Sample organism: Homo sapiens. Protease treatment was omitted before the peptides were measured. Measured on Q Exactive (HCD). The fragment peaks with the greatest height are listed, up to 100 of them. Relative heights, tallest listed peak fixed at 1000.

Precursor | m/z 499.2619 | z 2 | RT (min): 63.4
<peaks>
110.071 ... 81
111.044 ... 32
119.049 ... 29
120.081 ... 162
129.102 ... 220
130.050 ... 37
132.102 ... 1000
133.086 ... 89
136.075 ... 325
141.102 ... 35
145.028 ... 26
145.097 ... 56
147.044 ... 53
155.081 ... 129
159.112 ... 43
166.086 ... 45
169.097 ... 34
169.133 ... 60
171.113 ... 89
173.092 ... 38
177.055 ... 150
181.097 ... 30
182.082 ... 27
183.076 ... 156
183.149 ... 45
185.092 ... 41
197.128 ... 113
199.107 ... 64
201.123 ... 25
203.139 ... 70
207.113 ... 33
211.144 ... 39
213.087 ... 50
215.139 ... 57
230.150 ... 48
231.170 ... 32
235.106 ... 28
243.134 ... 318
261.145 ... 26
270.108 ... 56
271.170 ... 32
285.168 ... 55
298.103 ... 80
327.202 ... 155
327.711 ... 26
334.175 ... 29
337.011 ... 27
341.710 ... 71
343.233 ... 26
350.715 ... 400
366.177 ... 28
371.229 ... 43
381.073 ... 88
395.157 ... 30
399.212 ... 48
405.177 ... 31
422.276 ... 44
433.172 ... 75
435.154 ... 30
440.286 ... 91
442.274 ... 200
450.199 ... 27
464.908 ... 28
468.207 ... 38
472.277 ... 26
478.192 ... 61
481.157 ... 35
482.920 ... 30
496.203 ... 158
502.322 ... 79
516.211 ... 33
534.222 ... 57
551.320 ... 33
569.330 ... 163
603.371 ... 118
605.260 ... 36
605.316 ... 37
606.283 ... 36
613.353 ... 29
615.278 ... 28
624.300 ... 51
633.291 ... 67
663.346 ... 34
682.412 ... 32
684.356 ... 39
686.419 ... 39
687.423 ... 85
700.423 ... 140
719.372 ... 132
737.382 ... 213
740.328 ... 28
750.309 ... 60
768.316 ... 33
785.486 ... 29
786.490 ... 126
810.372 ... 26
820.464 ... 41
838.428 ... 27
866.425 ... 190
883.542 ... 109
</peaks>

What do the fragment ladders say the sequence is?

The precursor, m/z 499.2619 with charge state 2+, has neutral mass 996.509 Da.

Series: y; read from: C-terminus; start: water plus a proton (19.018):
y1 132.102: +113.084 = L/I
y2 261.145: +129.043 = E
y4 502.322: +241.177 = a mass that would fit K + L/I
y5 603.371: +101.049 = T
y6 700.423: +97.052 = P
MH+ exceeds the last y ion by 297.09, corresponding to a gap that this step does not resolve

Reading the b ions from the N-terminus, with a proton (1.007) as the start:
b? 183.076: +182.069 = a gap that this step does not resolve
b? 298.103: +115.027 = D
b? 395.157: +97.054 = P
b? 496.203: +101.046 = T
b? 624.300: +128.097 = K
b? 737.382: +113.082 = L/I
b? 866.425: +129.043 = E
Subtracting water and the last b ion from MH+: 113.08 = L/I

That gives [182.069]DPTKLEL; these steps do not settle the rest. L is written for L/I.

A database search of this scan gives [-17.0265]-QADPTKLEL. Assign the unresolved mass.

- [-17.0265]-QA: calculated 182.069, observed 182.069
Peptide mass: 996.513 Da (calculated).

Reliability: 99%
Ion assignments:
- 132.102: y1
- 261.145: y2
- 502.322: y4
- 603.371: y5
- 700.423: y6
- 350.715: y6++
- 183.076: b2
- 298.103: b3
- 395.157: b4
- 496.203: b5
- 624.300: b6
- 737.382: b7
- 866.425: b8
- 243.134: y2-H2O
- 682.412: y6-H2O
- 341.710: y6-H2O++
- 478.192: b5-H2O
- 606.283: b6-H2O
- 719.372: b7-H2O
- 155.081: a2
- 270.108: a3
- 468.207: a5
- 838.428: a8
- 171.113: PT-CO internal
- 181.097: PT-H2O internal
- 185.092: DP-CO internal
- 199.107: PT internal
- 213.087: DP internal
- 230.150: TK internal
- 327.202: PTK internal
- 343.233: TKL internal
- 371.229: KLE internal
- 440.286: PTKL internal
- 472.277: TKLE internal
- 569.330: PTKLE internal